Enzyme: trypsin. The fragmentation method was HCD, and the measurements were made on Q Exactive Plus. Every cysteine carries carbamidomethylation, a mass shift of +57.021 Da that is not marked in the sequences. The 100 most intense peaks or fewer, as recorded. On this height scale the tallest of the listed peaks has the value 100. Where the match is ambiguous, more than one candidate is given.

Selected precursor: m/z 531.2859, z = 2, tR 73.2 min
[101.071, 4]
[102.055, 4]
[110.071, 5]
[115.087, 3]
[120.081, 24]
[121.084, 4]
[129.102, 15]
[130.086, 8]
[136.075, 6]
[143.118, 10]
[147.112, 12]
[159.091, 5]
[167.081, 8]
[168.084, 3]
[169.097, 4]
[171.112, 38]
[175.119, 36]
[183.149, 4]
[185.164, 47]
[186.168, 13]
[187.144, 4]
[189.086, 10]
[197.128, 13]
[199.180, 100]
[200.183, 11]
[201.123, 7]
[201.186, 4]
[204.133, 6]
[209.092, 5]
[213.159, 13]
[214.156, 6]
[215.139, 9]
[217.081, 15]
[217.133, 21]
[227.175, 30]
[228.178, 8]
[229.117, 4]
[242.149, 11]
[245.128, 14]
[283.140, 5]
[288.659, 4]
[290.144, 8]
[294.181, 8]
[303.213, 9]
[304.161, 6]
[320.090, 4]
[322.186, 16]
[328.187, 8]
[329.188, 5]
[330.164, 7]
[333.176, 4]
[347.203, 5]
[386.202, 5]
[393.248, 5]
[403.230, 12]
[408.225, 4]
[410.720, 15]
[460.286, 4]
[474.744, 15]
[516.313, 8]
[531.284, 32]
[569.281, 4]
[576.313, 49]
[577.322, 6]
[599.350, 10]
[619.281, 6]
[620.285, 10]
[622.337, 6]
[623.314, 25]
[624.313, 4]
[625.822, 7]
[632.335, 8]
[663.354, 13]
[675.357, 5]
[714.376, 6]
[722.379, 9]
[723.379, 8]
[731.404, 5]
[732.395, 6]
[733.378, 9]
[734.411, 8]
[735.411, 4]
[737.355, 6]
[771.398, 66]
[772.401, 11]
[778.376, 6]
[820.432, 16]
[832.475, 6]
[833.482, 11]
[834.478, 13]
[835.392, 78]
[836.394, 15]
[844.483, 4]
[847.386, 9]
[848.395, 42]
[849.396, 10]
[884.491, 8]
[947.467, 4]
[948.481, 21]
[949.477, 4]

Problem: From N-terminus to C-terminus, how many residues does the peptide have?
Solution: 9 residues in total.

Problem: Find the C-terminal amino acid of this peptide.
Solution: Arginine (R).

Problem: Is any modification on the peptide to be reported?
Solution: Yes. To be listed: oxidation on M5.

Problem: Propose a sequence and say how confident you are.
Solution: LLGDM[+15.9949]LLDR (confidence 0.99)

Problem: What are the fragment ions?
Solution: 175.12: y1 +R, 290.14: y2 +D, 403.23: y3 +L, 516.31: y4 +L, 663.35: y5 +M[+15.9949], 778.38: y6 +D, 835.39: y7 +G, 948.48: y8 +L, 474.74: y8^2+, 227.18: b2 +LL, 386.20: y3-NH3, 599.35: y5-CH4SO, 714.38: y6-CH4SO, 771.40: y7-CH4SO, 199.18: a2, 531.28: parent^2+, 320.09: int(GDM[+15.9949]), 200.18: a2 isotope, 201.19: a2 2nd isotope, 228.18: b2 isotope, 772.40: y7-CH4SO isotope, 836.39: y7 isotope, 949.48: y8 isotope

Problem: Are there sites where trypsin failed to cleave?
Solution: None.